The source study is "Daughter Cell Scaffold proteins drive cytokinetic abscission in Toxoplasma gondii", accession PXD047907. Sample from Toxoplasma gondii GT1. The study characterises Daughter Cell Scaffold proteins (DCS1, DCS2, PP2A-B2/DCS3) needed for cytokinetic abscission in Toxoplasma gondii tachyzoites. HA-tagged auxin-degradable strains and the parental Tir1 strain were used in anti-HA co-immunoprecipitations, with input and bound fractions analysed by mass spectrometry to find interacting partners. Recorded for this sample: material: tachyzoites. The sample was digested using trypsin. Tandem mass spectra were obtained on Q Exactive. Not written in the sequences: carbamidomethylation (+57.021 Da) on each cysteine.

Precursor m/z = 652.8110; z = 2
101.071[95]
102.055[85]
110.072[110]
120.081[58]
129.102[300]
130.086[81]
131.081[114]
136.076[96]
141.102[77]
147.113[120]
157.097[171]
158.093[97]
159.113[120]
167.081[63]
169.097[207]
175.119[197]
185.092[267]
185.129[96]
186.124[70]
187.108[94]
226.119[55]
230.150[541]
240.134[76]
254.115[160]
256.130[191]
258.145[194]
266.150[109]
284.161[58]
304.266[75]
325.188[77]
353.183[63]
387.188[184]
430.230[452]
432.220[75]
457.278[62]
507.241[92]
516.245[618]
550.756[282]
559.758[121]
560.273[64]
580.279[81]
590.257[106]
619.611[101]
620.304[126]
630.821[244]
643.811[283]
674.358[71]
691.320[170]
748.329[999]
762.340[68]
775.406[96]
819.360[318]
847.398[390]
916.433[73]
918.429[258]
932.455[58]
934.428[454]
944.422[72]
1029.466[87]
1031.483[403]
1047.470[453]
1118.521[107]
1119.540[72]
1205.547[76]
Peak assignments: y1 +K 147.113; y4 +PGE 430.230; y5 +C 590.257; y7 +GT 748.329; y8 +V 847.398; y9 +S 934.428; y10 +P 1031.483; y10^2 516.245; y11 +S 1118.521; y11^2 559.758; y12 +S 1205.547; b2 +VS 187.108; b11 1029.466; y1-H2O 129.102; y1-NH3 130.086; y2-H2O 258.145; y10-H2O^2 507.241; y11-H2O^2 550.756; b2-H2O 169.097; b3-H2O 256.130; b4-H2O 353.183; a2 159.113; precursor-H2O^2 643.811; internal VG 157.097; internal SP-H2O 167.081; internal SP 185.092; internal PSV-H2O 266.150; internal PSV 284.161; E immonium 102.055
Interpretation: VSSPSVGTCPGEK (prob. 99%)
PTMs: only the fixed ones; Elemental formula: C53H89N15O21S; Theoretical neutral mass: 1303.6078 Da; Intensity explained: 59%; Bond coverage: 10 of 12; Protein: HEAT repeat-containing protein (TGGT1_215040, S7VZF7); Protein positions: 584-596; Organism: Toxoplasma gondii